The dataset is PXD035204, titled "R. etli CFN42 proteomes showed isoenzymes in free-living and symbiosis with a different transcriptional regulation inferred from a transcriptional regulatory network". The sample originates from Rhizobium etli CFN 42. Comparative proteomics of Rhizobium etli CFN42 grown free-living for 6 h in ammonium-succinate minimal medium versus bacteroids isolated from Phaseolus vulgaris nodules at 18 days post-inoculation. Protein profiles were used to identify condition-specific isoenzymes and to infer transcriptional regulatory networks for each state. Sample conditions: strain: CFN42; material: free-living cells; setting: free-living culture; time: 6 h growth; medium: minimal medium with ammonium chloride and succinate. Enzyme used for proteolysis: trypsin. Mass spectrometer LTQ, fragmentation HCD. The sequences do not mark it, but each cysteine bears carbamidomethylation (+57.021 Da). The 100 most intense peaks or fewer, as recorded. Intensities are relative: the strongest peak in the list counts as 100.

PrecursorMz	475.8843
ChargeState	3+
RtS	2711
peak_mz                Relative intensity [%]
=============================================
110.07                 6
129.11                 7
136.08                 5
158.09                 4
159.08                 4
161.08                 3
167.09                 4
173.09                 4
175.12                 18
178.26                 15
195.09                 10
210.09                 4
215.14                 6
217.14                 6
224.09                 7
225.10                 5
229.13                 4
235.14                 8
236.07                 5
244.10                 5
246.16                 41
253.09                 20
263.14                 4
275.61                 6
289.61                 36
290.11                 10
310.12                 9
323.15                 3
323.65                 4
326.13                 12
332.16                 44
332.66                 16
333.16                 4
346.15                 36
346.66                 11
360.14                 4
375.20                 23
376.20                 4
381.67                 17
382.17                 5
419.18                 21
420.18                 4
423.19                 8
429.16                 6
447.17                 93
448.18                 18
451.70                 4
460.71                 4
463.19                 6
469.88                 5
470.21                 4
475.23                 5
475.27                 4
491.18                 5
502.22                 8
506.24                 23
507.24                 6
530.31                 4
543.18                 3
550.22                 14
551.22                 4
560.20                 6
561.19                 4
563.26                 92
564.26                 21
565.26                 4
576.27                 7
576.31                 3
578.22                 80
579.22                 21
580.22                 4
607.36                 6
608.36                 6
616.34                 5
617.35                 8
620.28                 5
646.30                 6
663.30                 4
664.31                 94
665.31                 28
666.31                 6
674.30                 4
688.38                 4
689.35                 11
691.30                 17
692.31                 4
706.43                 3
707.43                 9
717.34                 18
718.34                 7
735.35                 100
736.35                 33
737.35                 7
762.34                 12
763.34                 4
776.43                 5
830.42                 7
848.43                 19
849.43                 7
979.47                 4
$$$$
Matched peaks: 175.12 is y1 | 246.16 is y2 | 375.20 is y3 | 506.24 is y4 | 563.26 is y5 | 664.31 is y6 | 735.35 is y7 | 848.43 is y8 | 979.47 is y9 | 253.09 is b2 | 310.12 is b3 | 447.17 is b4 | 224.09 is b4(2+) | 578.22 is b5 | 289.61 is b5(2+) | 691.30 is b6 | 346.15 is b6(2+) | 762.34 is b7 | 381.67 is b7(2+) | 460.71 is b9(2+) | 158.09 is y1-17 | 229.13 is y2-17 | 646.30 is y6-18 | 323.65 is y6-18(2+) | 717.34 is y7-18 | 830.42 is y8-18 | 429.16 is b4-18 | 560.20 is b5-18 | 423.19 is b8-18(2+) | 451.70 is b9-18(2+) | 225.10 is a2 | 419.18 is a4 | 550.22 is a5 | 663.30 is a6 | 469.88 is precursor-18(3+) | 159.08 is internal-TG | 167.09 is internal-HG-28 | 173.09 is internal-AT | 195.09 is internal-HG | 326.13 is internal-GHM | 463.19 is internal-HGHM | 110.07 is immonium H | 290.11 is b5(2+) iso1 | 346.66 is b6(2+) iso1 | 376.20 is y3 iso1 | 382.17 is b7(2+) iso1 | 420.18 is a4 iso1 | 448.18 is b4 iso1 | 470.21 is precursor-18(3+) iso1 | 507.24 is y4 iso1 | 551.22 is a5 iso1 | 564.26 is y5 iso1 | 579.22 is b5 iso1 | 665.31 is y6 iso1 | 666.31 is y6 iso2 | 692.31 is b6 iso1 | 718.34 is y7-18 iso1 | 736.35 is y7 iso1 | 737.35 is y7 iso2 | 763.34 is b7 iso1 | 849.43 is y8 iso1
Putative peptide: DHGHMLATGMEAR
Confidence in the match: 99%
Close rivals: none
Molecular formula: C57H92N20O19S2
Precursor error: +1.5 ppm
Explained intensity: 81%
Bonds covered: 11 of 12
Protein: Pyruvate dehydrogenase E1 component subunit alpha (pdhA1, Q2K8W7)
Taxon: Rhizobium etli
Measured neutral mass: 1424.631 Da
Residues the ladder does not order: D1-H2